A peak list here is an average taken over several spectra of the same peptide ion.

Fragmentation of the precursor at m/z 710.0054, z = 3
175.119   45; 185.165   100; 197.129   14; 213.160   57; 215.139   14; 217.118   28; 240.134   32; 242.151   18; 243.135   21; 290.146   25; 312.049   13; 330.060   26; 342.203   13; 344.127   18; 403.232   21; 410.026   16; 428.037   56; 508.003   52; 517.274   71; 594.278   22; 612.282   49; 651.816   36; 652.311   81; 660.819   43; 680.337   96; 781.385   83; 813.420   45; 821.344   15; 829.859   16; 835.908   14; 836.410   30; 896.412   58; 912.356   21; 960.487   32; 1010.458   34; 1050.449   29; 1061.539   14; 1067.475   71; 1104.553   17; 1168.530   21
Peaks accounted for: 175.12: y1 +R, 290.15: y2 +D, 403.23: y3 +L, 517.27: y4 +N, 680.34: y5 +Y, 781.39: y6 +T, 896.41: y7 +D, 1010.46: y8 +N, 1067.48: y9 +G, 1168.53: y10 +T, 829.86: y14++, 213.16: b2 +VL, 342.20: b3 +E, 813.42: b7, 960.49: b8 +F, 1061.54: b9 +T, 1050.45: y9-NH3, 821.34: y14-NH3++, 185.17: a2, 215.14: int(LE-CO), 243.14: int(LE), 344.13: int(PMD)
Proposed sequence: VLEKPMDFTGNDTYNLDR [0.99]
Molecular formula: C92H142N24O32S
Share of listed intensity explained: 61%
Bonds covered: 14 of 17
Protein match: Tail-specific protease (prc, P23865)
Protein positions: 133-150
Residues the ladder does not order: V1-L2, P5-D7

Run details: Organism of origin: Escherichia coli. Dissociation method: HCD.